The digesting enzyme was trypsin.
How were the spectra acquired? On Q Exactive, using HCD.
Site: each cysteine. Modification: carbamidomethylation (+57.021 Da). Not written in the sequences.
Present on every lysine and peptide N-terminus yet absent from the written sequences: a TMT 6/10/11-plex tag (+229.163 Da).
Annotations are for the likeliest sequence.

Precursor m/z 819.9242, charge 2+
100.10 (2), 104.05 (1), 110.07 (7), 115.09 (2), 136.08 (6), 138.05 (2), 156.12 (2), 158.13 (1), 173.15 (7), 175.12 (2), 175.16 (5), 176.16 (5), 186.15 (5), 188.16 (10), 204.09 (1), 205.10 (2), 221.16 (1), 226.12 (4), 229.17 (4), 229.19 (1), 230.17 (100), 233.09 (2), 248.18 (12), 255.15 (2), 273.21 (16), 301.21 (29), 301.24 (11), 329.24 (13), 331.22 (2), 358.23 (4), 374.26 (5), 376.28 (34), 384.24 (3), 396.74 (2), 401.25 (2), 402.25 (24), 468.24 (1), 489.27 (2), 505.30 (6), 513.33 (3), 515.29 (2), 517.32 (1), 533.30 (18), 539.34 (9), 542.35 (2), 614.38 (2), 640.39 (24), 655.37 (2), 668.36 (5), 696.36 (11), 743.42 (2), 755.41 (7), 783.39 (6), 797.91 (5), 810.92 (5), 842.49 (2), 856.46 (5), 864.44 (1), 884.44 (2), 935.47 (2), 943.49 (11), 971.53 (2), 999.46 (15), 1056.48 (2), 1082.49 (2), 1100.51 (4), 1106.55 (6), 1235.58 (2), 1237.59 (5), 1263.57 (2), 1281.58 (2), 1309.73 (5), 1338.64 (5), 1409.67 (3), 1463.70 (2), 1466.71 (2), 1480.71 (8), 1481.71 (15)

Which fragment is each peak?
- 376.28: y1 +K
- 539.34: y2 +Y
- 640.39: y3 +T
- 755.41: y4 +D
- 856.46: y5 +T
- 943.49: y6 +S
- 1106.55: y7 +Y
- 1237.59: y8 +M
- 1338.64: y9 +T
- 301.21: b1 +A
- 402.25: b2 +T
- 533.30: b3 +M
- 696.36: b4 +Y
- 783.39: b5 +S
- 884.44: b6 +T
- 999.46: b7 +D
- 1100.51: b8 +T
- 1263.57: b9 +Y
- 384.24: b2-H2O
- 515.29: b3-H2O
- 273.21: a1
- 374.26: a2
- 505.30: a3
- 668.36: a4
- 1235.58: a9
- 810.92: precursor-H2O^2+
- 205.10: int TM-CO
- 233.09: int TM
- 104.05: imm. M
- 136.08: imm. Y
- 230.17: tag ion

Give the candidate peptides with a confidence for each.
ATMYSTDTYK
Conf.: 0.99
Competing matches: none

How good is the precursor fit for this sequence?
Since the calculated m/z is 819.9261, the error works out to -2.3 ppm.

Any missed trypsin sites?
No site was missed.